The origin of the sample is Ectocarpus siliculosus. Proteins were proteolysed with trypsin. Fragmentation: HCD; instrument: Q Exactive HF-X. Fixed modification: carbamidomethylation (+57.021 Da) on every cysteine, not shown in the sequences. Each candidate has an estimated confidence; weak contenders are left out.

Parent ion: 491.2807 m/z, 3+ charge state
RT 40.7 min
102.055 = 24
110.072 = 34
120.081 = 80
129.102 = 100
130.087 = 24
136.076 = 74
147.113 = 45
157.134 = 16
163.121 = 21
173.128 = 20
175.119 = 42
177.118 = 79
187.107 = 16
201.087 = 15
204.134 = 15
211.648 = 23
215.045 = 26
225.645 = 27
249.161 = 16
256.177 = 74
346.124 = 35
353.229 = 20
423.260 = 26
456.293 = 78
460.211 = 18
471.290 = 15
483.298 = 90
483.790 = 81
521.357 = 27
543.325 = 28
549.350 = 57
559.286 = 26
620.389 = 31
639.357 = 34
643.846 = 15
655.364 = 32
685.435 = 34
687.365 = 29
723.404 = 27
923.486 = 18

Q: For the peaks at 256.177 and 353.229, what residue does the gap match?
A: The step is 97.052; proline (P) has residue mass 97.053 and matches it.

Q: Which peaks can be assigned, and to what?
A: 147.113 is y1 +K, 423.260 is y3 +YI, 723.404 is y6 +NSV, 923.486 is y8 +AE, 256.177 is b2 +RV, 353.229 is b3 +P, 177.118 is b3^2, 225.645 is b4^2 +P, 549.350 is b5 +V, 620.389 is b6 +A, 129.102 is y1-H2O, 130.087 is y1-NH3, 120.081 is b2-NH3^2, 521.357 is a5, 102.055 is immonium E, 136.076 is immonium Y

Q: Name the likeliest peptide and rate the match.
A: RVPPVAENSVYIK (firm)

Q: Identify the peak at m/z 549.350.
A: The peak at m/z 549.350 belongs to b5, i.e. the first 5 residues (RVPPV), charge 1+.

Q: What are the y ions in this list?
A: y1, y3, y6 and y8.

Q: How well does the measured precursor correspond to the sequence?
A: Error +0.5 ppm vs. calculated m/z 491.2804.

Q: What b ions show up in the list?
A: b2, b3, b4, b5 and b6.